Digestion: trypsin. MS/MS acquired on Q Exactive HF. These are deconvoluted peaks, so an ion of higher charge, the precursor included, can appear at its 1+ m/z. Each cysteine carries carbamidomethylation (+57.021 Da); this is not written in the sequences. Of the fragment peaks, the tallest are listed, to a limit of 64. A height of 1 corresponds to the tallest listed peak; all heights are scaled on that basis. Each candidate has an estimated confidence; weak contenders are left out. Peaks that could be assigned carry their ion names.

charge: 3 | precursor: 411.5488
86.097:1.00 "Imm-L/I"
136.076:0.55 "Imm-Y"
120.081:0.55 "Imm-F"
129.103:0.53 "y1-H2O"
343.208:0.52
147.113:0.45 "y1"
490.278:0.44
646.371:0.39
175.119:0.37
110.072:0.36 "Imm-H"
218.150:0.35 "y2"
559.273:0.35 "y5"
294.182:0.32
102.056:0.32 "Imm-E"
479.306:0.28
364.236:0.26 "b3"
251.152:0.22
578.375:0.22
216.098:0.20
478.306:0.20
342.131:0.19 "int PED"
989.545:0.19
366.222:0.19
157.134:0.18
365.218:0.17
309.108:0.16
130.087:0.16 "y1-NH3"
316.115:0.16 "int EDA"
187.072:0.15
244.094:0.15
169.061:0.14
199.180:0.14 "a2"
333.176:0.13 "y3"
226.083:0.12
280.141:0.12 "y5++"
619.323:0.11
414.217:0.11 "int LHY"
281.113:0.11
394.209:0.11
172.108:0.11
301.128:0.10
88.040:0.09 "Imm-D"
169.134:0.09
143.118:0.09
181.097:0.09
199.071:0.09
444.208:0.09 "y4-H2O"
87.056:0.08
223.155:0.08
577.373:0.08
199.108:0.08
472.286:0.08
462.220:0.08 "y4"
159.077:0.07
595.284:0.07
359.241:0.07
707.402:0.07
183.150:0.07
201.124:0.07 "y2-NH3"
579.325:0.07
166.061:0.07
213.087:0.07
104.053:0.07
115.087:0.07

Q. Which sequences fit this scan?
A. LLHYFPEDAK
Match probability: 99%
Runners-up: n/a

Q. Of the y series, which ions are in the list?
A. y1, y2, y3, y4 and y5.

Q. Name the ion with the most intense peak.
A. The signal at m/z 86.097 is annotated Imm-L/I: the immonium ion of leucine or isoleucine.

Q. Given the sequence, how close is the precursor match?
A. Error +0.7 ppm vs. calculated m/z 411.5485.

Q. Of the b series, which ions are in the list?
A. b3.